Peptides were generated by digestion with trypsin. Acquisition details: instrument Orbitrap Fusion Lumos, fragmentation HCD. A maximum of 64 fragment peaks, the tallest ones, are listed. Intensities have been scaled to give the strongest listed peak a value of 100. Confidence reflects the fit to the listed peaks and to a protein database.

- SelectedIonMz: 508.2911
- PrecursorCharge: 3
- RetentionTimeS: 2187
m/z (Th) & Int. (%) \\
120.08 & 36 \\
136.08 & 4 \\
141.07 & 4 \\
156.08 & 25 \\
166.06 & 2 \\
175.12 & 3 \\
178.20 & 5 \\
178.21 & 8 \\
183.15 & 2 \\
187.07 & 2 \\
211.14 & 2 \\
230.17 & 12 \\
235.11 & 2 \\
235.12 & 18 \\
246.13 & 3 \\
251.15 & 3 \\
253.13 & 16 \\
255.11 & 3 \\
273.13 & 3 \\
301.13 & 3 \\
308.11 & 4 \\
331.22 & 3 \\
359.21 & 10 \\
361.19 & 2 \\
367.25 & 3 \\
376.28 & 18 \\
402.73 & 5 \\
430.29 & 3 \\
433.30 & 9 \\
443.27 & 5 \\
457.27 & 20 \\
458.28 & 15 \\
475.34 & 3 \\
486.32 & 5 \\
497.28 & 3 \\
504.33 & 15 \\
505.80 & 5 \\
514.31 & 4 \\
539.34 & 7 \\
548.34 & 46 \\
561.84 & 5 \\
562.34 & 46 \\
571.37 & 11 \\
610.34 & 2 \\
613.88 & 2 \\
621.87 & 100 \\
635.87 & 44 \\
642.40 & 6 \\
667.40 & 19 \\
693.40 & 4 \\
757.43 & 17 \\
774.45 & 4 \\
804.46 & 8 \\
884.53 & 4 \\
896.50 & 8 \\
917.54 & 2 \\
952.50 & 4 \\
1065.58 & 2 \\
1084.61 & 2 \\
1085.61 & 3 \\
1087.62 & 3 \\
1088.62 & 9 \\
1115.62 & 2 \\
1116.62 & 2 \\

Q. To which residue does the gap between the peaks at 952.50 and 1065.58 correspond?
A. For a gap of 113.08, the match is leucine or isoleucine (L/I), with residue mass 113.08.

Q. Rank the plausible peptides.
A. [+229.1629]-EVLADRPLFPH
Match confidence: very high, 99%

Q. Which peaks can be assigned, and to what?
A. 156.08 y1, 253.13 y2, 610.34 y5, 952.50 y8, 1065.58 y9, 359.21 b1, 458.28 b2, 571.37 b3, 642.40 b4, 757.43 b5, 457.27 b6²⁺, 505.80 b7²⁺, 562.34 b8²⁺, 635.87 b9²⁺, 235.12 y2-H2O, 896.50 b6-NH3, 497.28 b7-NH3²⁺, 331.22 a1, 430.29 a2, 183.15 int. PL-CO, 187.07 int. AD, 211.14 int. PL, 367.25 int. RPL, 514.31 int. RPLF, 120.08 imm. F, 230.17 cleaved tag

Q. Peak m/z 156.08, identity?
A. Ion: y1. m/z: 156.08. Corresponds to the last residue (H), charge 1+.

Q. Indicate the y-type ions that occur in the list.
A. y1, y2, y5, y8 and y9.

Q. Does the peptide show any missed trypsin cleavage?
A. Missed cleavages: none.

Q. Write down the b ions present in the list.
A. b1, b2, b3, b4, b5, b6, b7, b8 and b9.